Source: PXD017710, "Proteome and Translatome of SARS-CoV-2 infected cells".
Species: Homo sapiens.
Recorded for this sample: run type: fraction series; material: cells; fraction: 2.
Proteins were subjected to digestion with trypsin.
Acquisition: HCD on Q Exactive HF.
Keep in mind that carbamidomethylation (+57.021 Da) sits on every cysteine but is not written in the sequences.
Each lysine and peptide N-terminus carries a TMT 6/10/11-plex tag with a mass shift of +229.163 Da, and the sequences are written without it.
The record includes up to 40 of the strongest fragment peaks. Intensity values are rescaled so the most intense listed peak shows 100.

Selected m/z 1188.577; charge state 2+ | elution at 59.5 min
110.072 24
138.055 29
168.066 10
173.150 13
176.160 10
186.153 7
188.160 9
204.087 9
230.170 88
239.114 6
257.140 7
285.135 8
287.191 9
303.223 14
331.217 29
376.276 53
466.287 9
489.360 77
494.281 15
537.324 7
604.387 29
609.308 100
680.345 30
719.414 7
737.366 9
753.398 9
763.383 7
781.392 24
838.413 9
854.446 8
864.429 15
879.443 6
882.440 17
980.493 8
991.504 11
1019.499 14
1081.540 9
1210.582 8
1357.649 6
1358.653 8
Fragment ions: 376.276 y1; 489.360 y2; 604.387 y3; 719.414 y4; 879.443 y5; 980.493 y6; 1081.540 y7; 1210.582 y8; 1357.649 y9; 331.217 b1; 494.281 b2; 609.308 b3; 680.345 b4; 781.392 b5; 882.440 b6; 1019.499 b7; 763.383 b5-H2O; 864.429 b6-H2O; 303.223 a1; 466.287 a2; 753.398 a5; 854.446 a6; 991.504 a7; 239.114 int(TH); 257.140 int(HF-CO); 285.135 int(HF); 110.072 imm. H; 230.170 intact tag; 1358.653 y9 isotope
Candidate: TYDATTHFETTCDDIK
Estimated probability: 99%
Elemental formula: C97[13C]8H160N22[15N]2O36S
Matched intensity: 84%
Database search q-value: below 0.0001
From protein: Rab GDP dissociation inhibitor beta (GDI2, P50395)
Order not shown by the fragments: none